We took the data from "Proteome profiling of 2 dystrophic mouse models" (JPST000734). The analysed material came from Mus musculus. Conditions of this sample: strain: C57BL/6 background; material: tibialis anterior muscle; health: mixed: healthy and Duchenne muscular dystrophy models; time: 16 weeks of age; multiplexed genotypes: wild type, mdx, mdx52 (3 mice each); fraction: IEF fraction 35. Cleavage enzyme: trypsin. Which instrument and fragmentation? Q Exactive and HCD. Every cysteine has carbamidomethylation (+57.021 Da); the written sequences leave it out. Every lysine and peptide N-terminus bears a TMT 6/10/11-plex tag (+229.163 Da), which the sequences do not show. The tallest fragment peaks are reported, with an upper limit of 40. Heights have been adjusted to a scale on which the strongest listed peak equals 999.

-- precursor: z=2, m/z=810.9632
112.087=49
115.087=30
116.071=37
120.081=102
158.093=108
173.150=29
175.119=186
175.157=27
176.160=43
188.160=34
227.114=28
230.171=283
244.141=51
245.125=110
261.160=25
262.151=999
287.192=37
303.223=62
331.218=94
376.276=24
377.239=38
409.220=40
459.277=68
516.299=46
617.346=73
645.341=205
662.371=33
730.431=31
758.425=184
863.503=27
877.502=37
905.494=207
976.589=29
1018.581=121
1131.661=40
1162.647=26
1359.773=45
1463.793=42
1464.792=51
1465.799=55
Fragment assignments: y2 at 262.15 | cleaved tag at 230.17 | b6 at 905.49 | b4 at 645.34 | y1 at 175.12 | b5 at 758.43 | b7 at 1018.58 | y2-NH3 at 245.13 | y1-NH3 at 158.09 | immonium F at 120.08 | b1 at 331.22 | a4 at 617.35 | b2 at 459.28 | a1 at 303.22 | y2-H2O at 244.14 | immonium R-NH3 at 112.09 | b3 at 516.30 | b10 at 1359.77 | b8 at 1131.66 | a6 at 877.50 | a5 at 730.43 | y8 at 976.59 | y7 at 863.50 | y10 at 1162.65 | int. LF at 261.16
Best candidate: TQGELFLLLDSR
Estimated probability: 99%
Modifications: only the fixed ones
Chemical formula: C70[13C]4H122N17[15N]O22
Monoisotopic mass: 1619.9086 Da
Share of listed intensity explained: 85%